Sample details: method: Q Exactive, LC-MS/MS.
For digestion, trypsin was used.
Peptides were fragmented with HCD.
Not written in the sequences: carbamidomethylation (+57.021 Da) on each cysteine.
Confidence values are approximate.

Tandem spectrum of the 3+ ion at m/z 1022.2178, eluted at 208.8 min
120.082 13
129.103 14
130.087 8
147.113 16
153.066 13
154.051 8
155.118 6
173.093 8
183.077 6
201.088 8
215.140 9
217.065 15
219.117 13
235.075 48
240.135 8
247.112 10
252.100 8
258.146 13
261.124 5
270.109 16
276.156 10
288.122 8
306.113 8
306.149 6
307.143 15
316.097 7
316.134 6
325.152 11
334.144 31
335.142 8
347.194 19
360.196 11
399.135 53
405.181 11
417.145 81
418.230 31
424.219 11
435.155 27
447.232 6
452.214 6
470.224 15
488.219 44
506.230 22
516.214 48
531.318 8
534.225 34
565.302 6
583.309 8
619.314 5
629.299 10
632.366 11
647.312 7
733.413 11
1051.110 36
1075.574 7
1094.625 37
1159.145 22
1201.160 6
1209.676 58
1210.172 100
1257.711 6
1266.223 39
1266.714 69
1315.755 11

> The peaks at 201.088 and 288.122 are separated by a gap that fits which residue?
Taking the difference yields 87.034, in agreement with serine (S), residue mass 87.032.

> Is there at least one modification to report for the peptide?
Yes, the peptide is modified: oxidation on M4.

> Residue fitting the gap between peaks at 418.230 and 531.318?
The residue matching the gap of 113.088 is leucine or isoleucine (L/I), residue mass 113.084.

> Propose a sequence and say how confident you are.
EASM[Oxidation]VITESPAALQLRYLQTLTTIAAEK
Chance of being right: 99%

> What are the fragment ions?
y1-H2O: 129.103
y1-NH3: 130.087
y1: 147.113
a2: 173.093
b2-H2O: 183.077
b2: 201.088
int(IT): 215.140
int(SM[Oxidation]-H2O): 217.065
int(M[Oxidation]V-CO): 219.117
int(SM[Oxidation]): 235.075
int(PAA): 240.135
int(M[Oxidation]V): 247.112
y2-H2O: 258.146
b3-H2O: 270.109
y2: 276.156
b3: 288.122
int(ASM[Oxidation]): 306.113
int(SM[Oxidation]V-H2O): 316.134
int(SM[Oxidation]V): 334.144
y3: 347.194
int(M[Oxidation]VI): 360.196
int(ASM[Oxidation]V): 405.181
b4-H2O: 417.145
y4: 418.230
b4: 435.155
int(SM[Oxidation]VI): 447.232
b5-CH4SO: 470.224
a5: 506.230
b5-H2O: 516.214
y5: 531.318
b5: 534.225
b6-CH4SO: 583.309
a6: 619.314
b6-H2O: 629.299
y6: 632.366
b6: 647.312
y7: 733.413
y19²⁺: 1051.110
y20²⁺: 1094.625
y21²⁺: 1159.145
y22-NH3²⁺: 1201.160
y22²⁺: 1209.676
y22²⁺ 13C: 1210.172
y23-NH3²⁺: 1257.711
y23²⁺: 1266.223
y23²⁺ 13C: 1266.714
y24²⁺: 1315.755

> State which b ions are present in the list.
b2, b3, b4, b5 and b6.